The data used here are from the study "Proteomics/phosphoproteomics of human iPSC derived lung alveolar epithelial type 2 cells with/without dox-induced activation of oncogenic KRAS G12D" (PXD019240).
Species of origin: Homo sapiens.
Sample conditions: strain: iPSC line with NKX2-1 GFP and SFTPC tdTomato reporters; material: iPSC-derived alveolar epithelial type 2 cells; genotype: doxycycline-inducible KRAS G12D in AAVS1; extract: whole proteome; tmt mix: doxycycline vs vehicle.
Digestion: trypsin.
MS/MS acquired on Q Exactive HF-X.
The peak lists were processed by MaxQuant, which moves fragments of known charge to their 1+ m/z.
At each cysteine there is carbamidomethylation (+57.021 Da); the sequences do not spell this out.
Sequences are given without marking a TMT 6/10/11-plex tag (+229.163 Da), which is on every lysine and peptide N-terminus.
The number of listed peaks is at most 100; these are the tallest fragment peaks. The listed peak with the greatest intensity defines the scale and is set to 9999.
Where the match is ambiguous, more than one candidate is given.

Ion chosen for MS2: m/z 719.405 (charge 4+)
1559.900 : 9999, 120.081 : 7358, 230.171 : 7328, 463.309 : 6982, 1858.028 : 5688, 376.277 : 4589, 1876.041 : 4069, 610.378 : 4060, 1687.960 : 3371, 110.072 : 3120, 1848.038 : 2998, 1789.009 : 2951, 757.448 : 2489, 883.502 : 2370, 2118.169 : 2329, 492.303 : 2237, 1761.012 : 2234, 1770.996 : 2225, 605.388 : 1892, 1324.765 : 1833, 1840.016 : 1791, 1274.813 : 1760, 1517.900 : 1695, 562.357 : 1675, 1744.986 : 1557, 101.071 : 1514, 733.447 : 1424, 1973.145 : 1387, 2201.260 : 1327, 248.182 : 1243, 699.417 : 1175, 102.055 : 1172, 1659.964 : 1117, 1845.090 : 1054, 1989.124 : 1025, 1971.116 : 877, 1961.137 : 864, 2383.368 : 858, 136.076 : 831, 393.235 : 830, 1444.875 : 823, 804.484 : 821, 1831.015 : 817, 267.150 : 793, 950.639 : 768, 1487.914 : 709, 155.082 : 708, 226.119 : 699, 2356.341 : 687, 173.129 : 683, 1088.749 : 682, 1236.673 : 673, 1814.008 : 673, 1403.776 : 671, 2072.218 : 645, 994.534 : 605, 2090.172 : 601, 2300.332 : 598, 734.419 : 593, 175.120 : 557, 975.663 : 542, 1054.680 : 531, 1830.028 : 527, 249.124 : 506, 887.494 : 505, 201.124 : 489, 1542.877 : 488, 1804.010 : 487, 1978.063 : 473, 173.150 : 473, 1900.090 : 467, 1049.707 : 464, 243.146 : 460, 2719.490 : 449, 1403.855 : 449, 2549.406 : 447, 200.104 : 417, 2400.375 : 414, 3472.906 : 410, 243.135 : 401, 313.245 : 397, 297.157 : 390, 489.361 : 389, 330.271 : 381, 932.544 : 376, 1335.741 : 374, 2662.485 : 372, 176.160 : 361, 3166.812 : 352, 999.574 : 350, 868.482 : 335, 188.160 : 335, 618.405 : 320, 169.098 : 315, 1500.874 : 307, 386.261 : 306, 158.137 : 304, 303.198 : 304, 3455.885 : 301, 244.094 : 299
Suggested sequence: KNITRPFEDQTSLEFFSK
Estimated probability: 0.99
Next best: none found
Modified residues: only the fixed ones
Intensity explained: 59%
Bonds covered: 10 of 17
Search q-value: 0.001
Protein match: Ribosome production factor 2 homolog (RPF2, Q9H7B2)
Location: 66-83
Precursor neutral mass: 2873.591 Da
Stretches of unproven order: K1-E8
Peak annotations: {"1559.900": "b9", "120.081": "imm(F)", "230.171": "cleaved tag", "463.309": "y2", "1858.028": "b12-H2O", "376.277": "y1", "1876.041": "b12", "610.378": "y3", "1687.960": "b10", "1848.038": "a12", "1789.009": "b11", "757.448": "y4", "2118.169": "b14", "1761.012": "a11", "1770.996": "b11-H2O", "101.071": "imm(Q)", "102.055": "imm(E)", "1659.964": "a10", "1989.124": "b13", "1971.116": "b13-H2O", "1961.137": "a13", "1444.875": "b8", "173.129": "int(SL-CO)", "2090.172": "a14", "1054.680": "b5-NH3", "201.124": "int(SL)", "1542.877": "b9-NH3", "243.135": "int(LE)", "999.574": "y6", "868.482": "y5-H2O", "244.094": "int(DQ)"}